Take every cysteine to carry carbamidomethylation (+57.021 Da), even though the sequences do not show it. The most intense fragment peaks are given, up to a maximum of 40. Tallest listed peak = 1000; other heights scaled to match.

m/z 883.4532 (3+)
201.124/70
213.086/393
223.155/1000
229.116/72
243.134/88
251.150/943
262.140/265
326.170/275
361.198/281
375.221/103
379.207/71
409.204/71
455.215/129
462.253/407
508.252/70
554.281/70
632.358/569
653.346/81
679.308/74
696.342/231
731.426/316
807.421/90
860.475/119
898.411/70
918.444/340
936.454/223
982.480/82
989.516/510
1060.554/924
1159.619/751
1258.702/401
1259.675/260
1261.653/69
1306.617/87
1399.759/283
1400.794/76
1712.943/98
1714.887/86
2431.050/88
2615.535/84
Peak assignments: int LS at 201.12; int PD at 213.09; a2 at 223.16; int DL at 229.12; int LE at 243.13; b2 at 251.15; y2 at 262.14; int PDL at 326.17; b3-H2O at 361.20; y3 at 375.22; b3 at 379.21; int EPDL at 455.22; y4 at 462.25; b4 at 508.25; int PDLEV at 554.28; y6 at 632.36; int PDLEVV at 653.35; b6 at 679.31; y7 at 731.43; b7 at 807.42; y8 at 860.48; b8-H2O at 918.44; b8 at 936.45; y9 at 989.52; y10 at 1060.55; y11 at 1159.62; y12 at 1258.70; b11 at 1261.65; y16 at 1712.94
Suggested sequence: HIQENGKEPDLEVVAEEVGLSLDK [99%]
Mass error: +1.4 ppm
Bond coverage: 17 of 23
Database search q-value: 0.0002

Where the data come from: Recorded for this sample: organism: Helicobacter pylori. Peptides were generated by digestion with trypsin.